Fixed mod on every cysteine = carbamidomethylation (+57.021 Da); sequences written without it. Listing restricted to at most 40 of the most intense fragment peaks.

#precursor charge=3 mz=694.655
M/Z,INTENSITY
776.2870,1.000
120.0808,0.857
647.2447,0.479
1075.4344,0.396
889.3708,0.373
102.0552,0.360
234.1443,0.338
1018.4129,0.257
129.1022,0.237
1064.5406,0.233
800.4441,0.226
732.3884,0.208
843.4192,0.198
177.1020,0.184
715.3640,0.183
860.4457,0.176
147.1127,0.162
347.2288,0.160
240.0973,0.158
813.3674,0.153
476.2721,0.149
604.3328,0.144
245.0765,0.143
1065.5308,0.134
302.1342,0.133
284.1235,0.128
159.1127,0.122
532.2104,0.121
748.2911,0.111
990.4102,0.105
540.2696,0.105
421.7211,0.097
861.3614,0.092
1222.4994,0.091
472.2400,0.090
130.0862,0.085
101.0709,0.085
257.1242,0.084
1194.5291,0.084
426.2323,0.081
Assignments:
y1: 147.1127
y2: 234.1443
y3: 347.2288
y4: 476.2721
y5: 604.3328
y6: 732.3884
y7: 860.4457
y9: 1064.5406
b5: 647.2447
b6: 776.2870
b7: 889.3708
b8: 1018.4129
b9: 1075.4344
b10: 1222.4994
y1-H2O: 129.1022
y1-NH3: 130.0862
y6-NH3: 715.3640
y7-NH3: 843.4192
y7-H2O++: 421.7211
a6: 748.2911
internal DE: 245.0765
internal QQ: 257.1242
Imm-Q: 101.0709
Imm-E: 102.0552
Imm-F: 120.0808
Best match: RDEMDELEGFQQQELSK 0.99
Molecular formula: C86H136N24O34S
Calculated mass: 2080.9371 Da
Intensity explained: 78%
Backbone bonds with an ion: 12 of 16
Species: Homo sapiens
Residues the ladder does not order: R1-D5

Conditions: The sample material stems from Homo sapiens. The sample: strain: VCaP; material: prostate cancer cell line. enzyme=trypsin. Acquisition: HCD on Q Exactive Plus.